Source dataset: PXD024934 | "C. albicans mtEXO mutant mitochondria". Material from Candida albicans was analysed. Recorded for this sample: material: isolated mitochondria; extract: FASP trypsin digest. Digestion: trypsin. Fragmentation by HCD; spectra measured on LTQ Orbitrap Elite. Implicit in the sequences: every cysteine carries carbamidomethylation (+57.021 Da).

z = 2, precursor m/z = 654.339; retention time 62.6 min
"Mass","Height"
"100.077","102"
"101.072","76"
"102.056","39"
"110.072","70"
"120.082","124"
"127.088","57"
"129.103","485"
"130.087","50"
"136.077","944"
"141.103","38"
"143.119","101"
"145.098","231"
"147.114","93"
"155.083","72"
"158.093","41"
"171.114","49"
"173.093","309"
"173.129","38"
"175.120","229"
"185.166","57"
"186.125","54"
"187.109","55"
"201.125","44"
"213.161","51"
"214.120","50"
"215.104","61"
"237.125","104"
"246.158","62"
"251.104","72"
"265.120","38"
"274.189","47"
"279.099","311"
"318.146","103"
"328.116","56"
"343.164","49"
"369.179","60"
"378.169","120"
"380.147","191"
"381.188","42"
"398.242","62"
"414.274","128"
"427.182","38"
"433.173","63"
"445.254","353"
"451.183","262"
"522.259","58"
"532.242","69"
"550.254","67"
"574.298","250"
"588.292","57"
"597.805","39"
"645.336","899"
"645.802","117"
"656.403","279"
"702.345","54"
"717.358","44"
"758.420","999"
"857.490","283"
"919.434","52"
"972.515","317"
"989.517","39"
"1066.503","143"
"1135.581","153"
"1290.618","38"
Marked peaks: 175.120 (y(1) +R), 274.189 (y(2) +V), 445.254 (y(4) +GN), 574.298 (y(5) +E), 645.336 (y(6) +A), 758.420 (y(7) +I), 857.490 (y(8) +V), 972.515 (y(9) +D), 1135.581 (y(10) +Y), 173.093 (b(2) +AT), 451.183 (b(4) +YD), 550.254 (b(5) +V), 158.093 (y(1)-NH3), 155.083 (b(2)-H2O), 318.146 (b(3)-H2O), 433.173 (b(4)-H2O), 532.242 (b(5)-H2O), 145.098 (a(2)), 522.259 (a(5)), 185.166 (int(VI-CO)), 186.125 (int(NV-CO)), 187.109 (int(DV-CO)), 213.161 (int(VI)), 214.120 (int(NV)), 215.104 (int(DV)), 237.125 (int(TY-CO)), 251.104 (int(YD-CO)), 265.120 (int(TY)), 279.099 (int(YD)), 378.169 (int(YDV)), 380.147 (int(TYD)), 102.056 (E immonium), 136.077 (Y immonium)
Possible peptides:
1. ATYDVIAEGNVR	99%
Theoretical neutral mass: 1306.6517 Da
Explained intensity: 72%
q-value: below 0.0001
From protein: Isocitrate dehydrogenase [NAD] subunit 1, mitochondrial (IDH1, A0A1D8PEM5)
Position in protein: 331-342
Order taken from the database: A1-T2, G9-N10